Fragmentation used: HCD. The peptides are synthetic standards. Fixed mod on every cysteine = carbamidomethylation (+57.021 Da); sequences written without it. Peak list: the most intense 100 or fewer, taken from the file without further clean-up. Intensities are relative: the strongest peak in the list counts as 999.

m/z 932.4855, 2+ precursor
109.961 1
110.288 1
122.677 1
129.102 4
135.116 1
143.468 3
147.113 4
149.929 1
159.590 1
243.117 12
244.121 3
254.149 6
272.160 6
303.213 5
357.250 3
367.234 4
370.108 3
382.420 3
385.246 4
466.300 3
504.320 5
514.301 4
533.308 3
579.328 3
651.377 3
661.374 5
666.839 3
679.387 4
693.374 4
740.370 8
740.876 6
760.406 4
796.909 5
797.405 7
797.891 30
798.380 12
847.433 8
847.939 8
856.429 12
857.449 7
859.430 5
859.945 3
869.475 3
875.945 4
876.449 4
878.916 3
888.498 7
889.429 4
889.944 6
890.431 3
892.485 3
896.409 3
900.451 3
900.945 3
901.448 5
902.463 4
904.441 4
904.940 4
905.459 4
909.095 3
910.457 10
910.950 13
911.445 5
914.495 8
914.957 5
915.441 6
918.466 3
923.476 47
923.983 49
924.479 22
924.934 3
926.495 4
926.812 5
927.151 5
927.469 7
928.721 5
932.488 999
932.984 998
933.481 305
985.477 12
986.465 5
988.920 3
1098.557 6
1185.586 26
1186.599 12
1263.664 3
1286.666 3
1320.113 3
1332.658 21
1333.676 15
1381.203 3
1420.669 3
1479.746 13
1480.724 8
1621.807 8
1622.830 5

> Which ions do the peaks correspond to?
{"147.11": "y1 +K", "303.21": "y2 +R", "579.33": "y4 +FE", "693.37": "y5 +N", "856.43": "y6 +Y", "985.48": "y7 +E", "1098.56": "y8 +L", "1185.59": "y9 +S", "1332.66": "y10 +F", "666.84": "y10++", "1479.75": "y11 +F", "740.37": "y11++", "796.91": "y12++ +L", "847.43": "y13++ +T", "875.95": "y14++ +G", "272.16": "b3 +LGT", "385.25": "b4 +L", "679.39": "b6 +FF", "859.43": "b14++", "129.10": "y1-H2O", "254.15": "b3-H2O", "367.23": "b4-H2O", "514.30": "b5-H2O", "661.37": "b6-H2O", "357.25": "a4", "923.48": "parent-H2O++", "932.49": "parent++", "740.88": "y11++ isotope", "797.41": "y12++ isotope", "847.94": "y13++ isotope", "876.45": "y14++ isotope", "923.98": "parent-H2O++ isotope", "924.48": "parent-H2O++ 2nd isotope", "932.98": "parent++ isotope", "933.48": "parent++ 2nd isotope", "1186.60": "y9 isotope"}

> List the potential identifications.
  LGTLFFSLEYNFERK	secure, 99%

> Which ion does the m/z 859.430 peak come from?
m/z 859.430 corresponds to b14++, i.e. the first 14 residues (LGTLFFSLEYNFER), charge 2+.

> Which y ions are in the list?
y1, y2, y4, y5, y6, y7, y8, y9, y10, y11, y12, y13 and y14.

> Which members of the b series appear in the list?
b3, b4, b6 and b14.

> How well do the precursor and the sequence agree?
By calculation the m/z is 932.4856, which means an error of -0.1 ppm.